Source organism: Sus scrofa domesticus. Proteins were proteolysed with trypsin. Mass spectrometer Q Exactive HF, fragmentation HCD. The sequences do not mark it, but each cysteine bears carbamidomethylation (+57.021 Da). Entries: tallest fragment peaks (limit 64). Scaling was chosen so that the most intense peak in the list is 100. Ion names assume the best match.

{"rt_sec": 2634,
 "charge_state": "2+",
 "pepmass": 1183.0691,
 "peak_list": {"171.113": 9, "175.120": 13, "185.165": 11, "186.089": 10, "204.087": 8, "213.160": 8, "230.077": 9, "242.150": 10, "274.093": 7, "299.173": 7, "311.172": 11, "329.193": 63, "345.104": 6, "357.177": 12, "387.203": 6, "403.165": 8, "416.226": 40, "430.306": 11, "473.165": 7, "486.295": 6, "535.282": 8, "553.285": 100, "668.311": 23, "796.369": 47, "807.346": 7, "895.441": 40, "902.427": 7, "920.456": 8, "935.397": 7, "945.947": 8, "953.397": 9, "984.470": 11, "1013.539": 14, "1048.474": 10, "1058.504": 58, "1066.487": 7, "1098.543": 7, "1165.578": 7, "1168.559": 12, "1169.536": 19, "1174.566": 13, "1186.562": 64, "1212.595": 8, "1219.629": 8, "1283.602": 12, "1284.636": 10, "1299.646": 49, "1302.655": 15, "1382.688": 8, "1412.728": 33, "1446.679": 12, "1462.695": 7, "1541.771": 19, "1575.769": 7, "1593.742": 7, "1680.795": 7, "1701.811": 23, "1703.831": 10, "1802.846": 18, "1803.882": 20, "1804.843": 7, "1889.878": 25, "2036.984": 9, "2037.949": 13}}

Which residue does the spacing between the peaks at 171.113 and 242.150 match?
The gap equals 71.037 and corresponds to alanine (A), which has a residue mass of 71.037.

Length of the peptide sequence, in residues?
A total of 21 residues.

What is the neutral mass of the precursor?
Result 2364.124 Da; calc: (m/z − 1.00728) × 2.

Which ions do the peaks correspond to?
171.113 -> b2+; 175.120 -> y1+; 242.150 -> b3+; 311.172 -> b4-H2O+; 329.193 -> y3+; 403.165 -> int CEL; 416.226 -> y4+; 553.285 -> y5+; 668.311 -> y6+; 796.369 -> y7+; 895.441 -> y8+; 935.397 -> b9-H2O+; 953.397 -> b9+; 1048.474 -> b10-H2O+; 1058.504 -> y9+; 1066.487 -> b10+; 1168.559 -> y10-H2O+; 1169.536 -> y10-NH3+; 1186.562 -> y10+; 1299.646 -> y11+; 1412.728 -> y12+; 1541.771 -> y13+; 1680.795 -> b15-NH3+; 1701.811 -> y14+; 1802.846 -> y15+; 1889.878 -> y16+

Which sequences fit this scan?
1. GLASFSTCELIQYVQDHSPGR [near certain]

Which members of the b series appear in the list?
b2, b3, b9 and b10.

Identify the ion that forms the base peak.
The peak at m/z 553.285 is y5+: the last 5 residues (HSPGR), charge 1+.

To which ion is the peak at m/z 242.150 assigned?
At m/z 242.150: b3+, corresponding to the first 3 residues (GLA), charge 1+.